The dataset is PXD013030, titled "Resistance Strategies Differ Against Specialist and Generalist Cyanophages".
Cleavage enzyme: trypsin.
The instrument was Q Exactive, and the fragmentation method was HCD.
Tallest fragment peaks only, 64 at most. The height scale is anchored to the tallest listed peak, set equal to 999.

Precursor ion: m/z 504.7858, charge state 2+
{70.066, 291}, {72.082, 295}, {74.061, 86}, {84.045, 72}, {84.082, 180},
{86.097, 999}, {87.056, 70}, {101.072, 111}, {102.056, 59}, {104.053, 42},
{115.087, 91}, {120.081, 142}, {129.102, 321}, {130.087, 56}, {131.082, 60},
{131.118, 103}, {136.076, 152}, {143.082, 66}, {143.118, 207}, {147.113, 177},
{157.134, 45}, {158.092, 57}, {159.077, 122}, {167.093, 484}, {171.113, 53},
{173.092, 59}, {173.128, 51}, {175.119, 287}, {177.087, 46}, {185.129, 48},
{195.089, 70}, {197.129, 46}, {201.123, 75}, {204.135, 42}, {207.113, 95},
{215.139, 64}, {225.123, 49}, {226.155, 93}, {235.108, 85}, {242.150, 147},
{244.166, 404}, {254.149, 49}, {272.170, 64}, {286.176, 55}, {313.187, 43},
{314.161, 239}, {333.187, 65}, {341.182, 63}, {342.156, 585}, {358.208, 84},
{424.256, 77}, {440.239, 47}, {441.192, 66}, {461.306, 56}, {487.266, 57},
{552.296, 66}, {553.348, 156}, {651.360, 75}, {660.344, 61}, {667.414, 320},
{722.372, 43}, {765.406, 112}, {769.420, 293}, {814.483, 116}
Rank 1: H(+57.02)FPLVNPK - 0.50; (+57.02)-HFPLVNPK - 0.40
Measured neutral mass: 1007.557 Da
Annotated peaks for the first candidate: 70.066 imm. P, 72.082 imm. V, 84.082 imm. K-NH3, 86.097 imm. L/I, 87.056 imm. N, 120.081 imm. F, 129.102 y1-H2O, 130.087 y1-NH3, 147.113 y1, 167.093 a1, 226.155 y2-H2O, 244.166 y2, 314.161 a2, 341.182 y3-NH3, 342.156 b2, 358.208 y3, 424.256 internal PLVN, 552.296 b4, 651.360 b5, 667.414 y6, 765.406 b6, 814.483 y7